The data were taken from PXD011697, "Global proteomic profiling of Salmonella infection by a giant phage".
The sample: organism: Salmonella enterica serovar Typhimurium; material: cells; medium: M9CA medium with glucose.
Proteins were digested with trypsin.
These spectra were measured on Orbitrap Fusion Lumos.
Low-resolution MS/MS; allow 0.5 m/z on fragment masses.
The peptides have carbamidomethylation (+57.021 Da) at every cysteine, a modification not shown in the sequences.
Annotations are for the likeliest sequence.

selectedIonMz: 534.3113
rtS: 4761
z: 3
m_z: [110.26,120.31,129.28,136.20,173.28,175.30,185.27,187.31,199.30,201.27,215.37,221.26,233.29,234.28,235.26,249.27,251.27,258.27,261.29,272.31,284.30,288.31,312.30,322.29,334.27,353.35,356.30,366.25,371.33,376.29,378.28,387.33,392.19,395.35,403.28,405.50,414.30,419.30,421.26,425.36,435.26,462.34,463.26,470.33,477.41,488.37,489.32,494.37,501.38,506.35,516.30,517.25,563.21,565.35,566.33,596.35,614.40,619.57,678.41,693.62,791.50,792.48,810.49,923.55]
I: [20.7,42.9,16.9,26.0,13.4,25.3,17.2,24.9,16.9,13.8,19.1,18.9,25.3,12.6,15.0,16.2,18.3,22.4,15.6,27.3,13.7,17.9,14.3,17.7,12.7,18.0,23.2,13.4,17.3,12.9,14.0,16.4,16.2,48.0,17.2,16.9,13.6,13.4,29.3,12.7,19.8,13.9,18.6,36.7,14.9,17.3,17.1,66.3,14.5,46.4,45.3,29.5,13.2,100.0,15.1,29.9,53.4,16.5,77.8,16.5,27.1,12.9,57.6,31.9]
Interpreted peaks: y1 175.30, y3 395.35, y5 565.35, y6 678.41, y7 791.50, b3 414.30, b4 501.38, b5 614.40, b6(2+) 356.30, b7 810.49, b8 923.55, b8(2+) 462.34, b5-18 596.35, b2 or b4(2+) 251.27, y4 or y9(2+) 494.37, H immonium 110.26, Y immonium 136.20, y5 isotope 566.33
Candidate peptides:
* LHYSLPVILAVGYR (weak, 50%)
* LHYSLPVIIAVGYR (weak, 50%)
Observed mass: 1599.912 Da